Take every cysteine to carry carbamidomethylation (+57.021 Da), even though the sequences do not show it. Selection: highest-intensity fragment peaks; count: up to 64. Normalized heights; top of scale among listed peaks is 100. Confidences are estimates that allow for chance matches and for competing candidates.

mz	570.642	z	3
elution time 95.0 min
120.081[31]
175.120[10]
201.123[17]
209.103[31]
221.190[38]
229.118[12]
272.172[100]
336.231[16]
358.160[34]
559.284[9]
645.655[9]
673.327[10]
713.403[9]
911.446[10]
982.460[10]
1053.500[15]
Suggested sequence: LRMLDPEAAARVDPR
Assignment confidence: highly likely, 90%
Formula: C72H124N24O22S; Theoretical neutral mass: 1708.9043 Da; Share of listed intensity explained: 38%; Bond coverage: 4 of 14; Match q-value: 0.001; Source protein: tRNA (Adenosine(37)-N6)-dimethylallyltransferase MiaA (miaA, A0ACD4B1X6); Location: 147-161; Order not fixed by the main ion series: L1-M3, L4-A9, A10-D13
What each peak is: y2 272.172, b3²⁺ 201.123, y1 175.120, y6 713.403

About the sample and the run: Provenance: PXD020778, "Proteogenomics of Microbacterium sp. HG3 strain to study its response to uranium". Source organism: Microbacterium sp. Protease for the digest: trypsin. MS/MS acquired on Q Exactive HF.